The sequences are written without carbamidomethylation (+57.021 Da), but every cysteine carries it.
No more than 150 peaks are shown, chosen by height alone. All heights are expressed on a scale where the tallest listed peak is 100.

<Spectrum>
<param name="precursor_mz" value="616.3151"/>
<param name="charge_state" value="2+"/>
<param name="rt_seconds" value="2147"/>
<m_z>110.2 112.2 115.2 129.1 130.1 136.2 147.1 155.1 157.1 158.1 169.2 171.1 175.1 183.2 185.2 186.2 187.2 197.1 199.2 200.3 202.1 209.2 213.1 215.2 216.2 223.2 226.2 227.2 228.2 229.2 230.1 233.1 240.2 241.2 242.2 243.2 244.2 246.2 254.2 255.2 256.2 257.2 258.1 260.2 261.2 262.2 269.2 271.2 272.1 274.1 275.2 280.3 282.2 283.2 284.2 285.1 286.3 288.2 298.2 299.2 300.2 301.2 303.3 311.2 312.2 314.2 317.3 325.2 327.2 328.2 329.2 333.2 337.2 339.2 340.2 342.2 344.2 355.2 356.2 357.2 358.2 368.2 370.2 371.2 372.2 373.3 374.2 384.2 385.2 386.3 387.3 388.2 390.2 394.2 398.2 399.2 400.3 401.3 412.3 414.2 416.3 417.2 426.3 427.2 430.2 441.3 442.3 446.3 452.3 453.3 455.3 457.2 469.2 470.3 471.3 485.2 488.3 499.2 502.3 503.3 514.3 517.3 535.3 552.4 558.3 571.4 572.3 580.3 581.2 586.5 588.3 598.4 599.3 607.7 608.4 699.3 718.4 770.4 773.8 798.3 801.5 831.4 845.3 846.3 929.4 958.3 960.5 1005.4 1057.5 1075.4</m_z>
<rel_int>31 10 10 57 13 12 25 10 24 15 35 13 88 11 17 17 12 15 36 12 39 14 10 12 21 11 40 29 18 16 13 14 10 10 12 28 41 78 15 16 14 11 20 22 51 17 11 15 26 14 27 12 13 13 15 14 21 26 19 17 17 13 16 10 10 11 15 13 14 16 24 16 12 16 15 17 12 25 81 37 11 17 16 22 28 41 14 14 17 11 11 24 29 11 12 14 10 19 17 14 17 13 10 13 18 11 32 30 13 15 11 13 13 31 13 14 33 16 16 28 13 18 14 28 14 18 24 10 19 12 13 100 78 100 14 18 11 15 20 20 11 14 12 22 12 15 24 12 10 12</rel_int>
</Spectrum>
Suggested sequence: RDEIGQVMQR (prob. 0.99)
Chemical formula: C49H86N18O17S
Calculated monoisotopic mass: 1230.6139 Da
Matched intensity: 18%
Residues the ladder does not order: none
Fragment matches: 129.1 a1+, 175.1 y1+, 244.2 a2+, 254.2 b2-H2O+, 272.1 b2+, 303.3 y2+, 373.3 a3+, 384.2 b3-NH3+, 401.3 b3+, 514.3 b4+, 571.4 b5+, 607.7 precursor-H2O++, 699.3 b6+, 718.4 y6+, 798.3 b7+, 831.4 y7+, 929.4 b8+, 960.5 y8+, 1057.5 b9+, 1075.4 y9+

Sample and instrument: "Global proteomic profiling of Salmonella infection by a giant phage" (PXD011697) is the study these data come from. The sample was sourced from Salmonella phage SPN3US. Protease used: trypsin. Data were collected on Orbitrap Fusion Lumos. Fragment m/z values are accurate only to about 0.5.